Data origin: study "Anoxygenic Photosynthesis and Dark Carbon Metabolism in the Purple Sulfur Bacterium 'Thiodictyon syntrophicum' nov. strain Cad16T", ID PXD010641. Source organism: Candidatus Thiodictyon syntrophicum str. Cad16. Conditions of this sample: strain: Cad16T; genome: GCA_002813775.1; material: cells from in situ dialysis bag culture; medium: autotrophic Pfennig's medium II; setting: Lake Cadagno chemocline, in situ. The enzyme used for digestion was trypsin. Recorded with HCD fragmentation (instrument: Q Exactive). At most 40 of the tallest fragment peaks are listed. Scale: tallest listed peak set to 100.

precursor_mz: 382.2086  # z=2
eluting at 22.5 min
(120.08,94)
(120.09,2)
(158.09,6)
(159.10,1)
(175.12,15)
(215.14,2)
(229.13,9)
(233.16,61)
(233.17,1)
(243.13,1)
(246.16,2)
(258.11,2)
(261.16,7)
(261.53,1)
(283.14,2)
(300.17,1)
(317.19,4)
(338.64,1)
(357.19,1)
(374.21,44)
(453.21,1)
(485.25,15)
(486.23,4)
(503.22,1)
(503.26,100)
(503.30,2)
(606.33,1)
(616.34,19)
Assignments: 175.12 (y1 +R), 246.16 (y2 +A), 317.19 (y3 +A), 374.21 (y4 +G), 503.26 (y5 +E), 616.34 (y6 +L), 261.16 (b2 +FL), 158.09 (y1-NH3), 229.13 (y2-NH3), 300.17 (y3-NH3), 357.19 (y4-NH3), 485.25 (y5-H2O), 486.23 (y5-NH3), 233.16 (a2), 215.14 (internal LE-CO), 243.13 (internal LE), 258.11 (internal EGA), 120.08 (F immonium)
Best match: FLEGAAR (99%)
Error: +0.3 ppm; Intensity explained: 97%; Bond coverage: 6 of 6; Protein match: ATP synthase subunit c (atpE, A0A2K8UG66); Position in protein: 40-46; Organism: Candidatus Thiodictyon